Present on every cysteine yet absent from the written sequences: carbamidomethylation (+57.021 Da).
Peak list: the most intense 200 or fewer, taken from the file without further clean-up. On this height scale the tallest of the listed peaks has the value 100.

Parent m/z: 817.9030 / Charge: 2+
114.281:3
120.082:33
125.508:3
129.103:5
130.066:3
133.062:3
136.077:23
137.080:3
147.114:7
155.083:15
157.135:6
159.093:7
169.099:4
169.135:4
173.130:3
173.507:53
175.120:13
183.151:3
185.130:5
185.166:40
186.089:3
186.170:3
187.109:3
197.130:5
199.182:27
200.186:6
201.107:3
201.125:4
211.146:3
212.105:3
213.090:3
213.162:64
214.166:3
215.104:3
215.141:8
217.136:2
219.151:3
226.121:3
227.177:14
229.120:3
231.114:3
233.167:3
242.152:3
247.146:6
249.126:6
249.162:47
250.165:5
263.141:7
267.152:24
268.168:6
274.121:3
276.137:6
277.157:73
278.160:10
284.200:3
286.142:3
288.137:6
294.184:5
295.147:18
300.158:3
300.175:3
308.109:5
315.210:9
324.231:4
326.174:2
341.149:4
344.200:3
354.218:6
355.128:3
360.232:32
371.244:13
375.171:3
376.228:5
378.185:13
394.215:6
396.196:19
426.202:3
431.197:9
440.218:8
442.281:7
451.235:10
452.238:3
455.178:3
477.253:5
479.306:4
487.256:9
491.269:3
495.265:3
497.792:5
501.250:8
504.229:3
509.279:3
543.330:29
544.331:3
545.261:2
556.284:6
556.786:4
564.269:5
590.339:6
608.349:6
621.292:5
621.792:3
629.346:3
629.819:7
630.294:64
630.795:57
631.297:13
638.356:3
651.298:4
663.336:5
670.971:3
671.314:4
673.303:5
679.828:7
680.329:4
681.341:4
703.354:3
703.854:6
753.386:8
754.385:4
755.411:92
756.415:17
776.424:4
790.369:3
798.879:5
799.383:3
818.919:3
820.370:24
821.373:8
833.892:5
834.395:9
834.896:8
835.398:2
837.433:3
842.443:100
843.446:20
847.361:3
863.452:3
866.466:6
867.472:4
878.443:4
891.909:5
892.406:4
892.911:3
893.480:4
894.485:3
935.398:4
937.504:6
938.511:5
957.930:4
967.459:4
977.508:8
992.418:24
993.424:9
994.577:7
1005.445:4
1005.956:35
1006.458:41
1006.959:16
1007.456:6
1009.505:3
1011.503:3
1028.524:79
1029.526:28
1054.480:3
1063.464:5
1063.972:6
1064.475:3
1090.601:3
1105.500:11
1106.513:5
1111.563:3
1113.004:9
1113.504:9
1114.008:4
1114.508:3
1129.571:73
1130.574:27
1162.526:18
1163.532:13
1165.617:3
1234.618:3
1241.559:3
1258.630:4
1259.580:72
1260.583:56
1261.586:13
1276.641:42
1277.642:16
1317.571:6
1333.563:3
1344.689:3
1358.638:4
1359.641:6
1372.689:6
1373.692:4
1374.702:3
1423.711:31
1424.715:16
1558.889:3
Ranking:
1) YLVPGLGDFGDRYY, probability 0.99
Calculated monoisotopic mass: 1633.7777 Da | Precursor mass error: +8.4 ppm | Bonds covered: 9 of 13 | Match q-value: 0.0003 | Source protein: Uracil phosphoribosyltransferase (FUR1, P18562) | Protein positions: 201-214 | Observed mass: 1633.791 Da | Order not fixed by the main ion series: Y1-L2, G10-D11, R12-Y14
Identified fragments:
  501.250 y3
  673.303 y5
  820.370 y6
  935.398 y7
  992.418 y8
  1105.500 y9
  1162.526 y10
  1259.580 y11
  630.294 y11 2+
  1358.638 y12
  679.828 y12 2+
  277.157 b2
  376.228 b3
  1241.559 y11-H2O
  621.292 y11-H2O 2+
  671.314 y12-NH3 2+
  249.162 a2
  268.168 internal PGL
  286.142 internal LGD
  440.218 internal PGLGD
  120.082 immonium F
  136.077 immonium Y
  137.080 immonium Y isotope
  250.165 a2 isotope
  278.160 b2 isotope
  621.792 y11-H2O 2+ isotope
  630.795 y11 2+ isotope
  631.297 y11 2+ 2nd isotope
  680.329 y12 2+ isotope
  821.373 y6 isotope
  993.424 y8 isotope
  1163.532 y10 isotope
  1260.583 y11 isotope
  1261.586 y11 2nd isotope
  1359.641 y12 isotope

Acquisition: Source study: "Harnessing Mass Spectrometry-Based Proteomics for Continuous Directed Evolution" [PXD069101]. Sampled organism(s): Saccharomyces cerevisiae. Conditions of this sample: method: nano C18 LC, Orbitrap Fusion DDA, label-free. The digesting enzyme was trypsin. The fragments were produced by HCD.